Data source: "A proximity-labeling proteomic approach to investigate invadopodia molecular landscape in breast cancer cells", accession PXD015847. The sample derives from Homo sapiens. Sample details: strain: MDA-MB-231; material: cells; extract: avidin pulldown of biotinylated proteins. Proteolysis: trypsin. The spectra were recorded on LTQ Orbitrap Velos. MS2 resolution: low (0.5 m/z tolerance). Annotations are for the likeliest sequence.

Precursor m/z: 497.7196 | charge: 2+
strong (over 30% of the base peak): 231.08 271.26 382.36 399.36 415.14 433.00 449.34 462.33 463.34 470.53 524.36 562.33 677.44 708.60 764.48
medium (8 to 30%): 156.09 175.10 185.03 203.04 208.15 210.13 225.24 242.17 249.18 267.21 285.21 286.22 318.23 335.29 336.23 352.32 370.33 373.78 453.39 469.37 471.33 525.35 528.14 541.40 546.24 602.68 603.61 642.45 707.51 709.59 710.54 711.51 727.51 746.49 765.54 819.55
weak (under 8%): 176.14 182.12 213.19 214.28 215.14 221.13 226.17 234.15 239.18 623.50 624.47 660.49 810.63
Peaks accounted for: {"234.15": "y2 +SK", "335.29": "y3 +T", "449.34": "y4 +N", "225.24": "y4(2+)", "562.33": "y5 +I", "677.44": "y6 +D", "764.48": "y7 +S", "231.08": "b2 +DD", "546.24": "b5 +SDI", "213.19": "b2-18", "415.14": "b4-18", "203.04": "a2", "318.23": "b3 or y3-17", "765.54": "y7+i"}
Interpretation: DDSDINTSK
How sure: 99%
PTMs: none | Formula: C38H63N11O20 | Bonds covered: 6 of 8 | Residues whose order the peaks leave open: S8-K9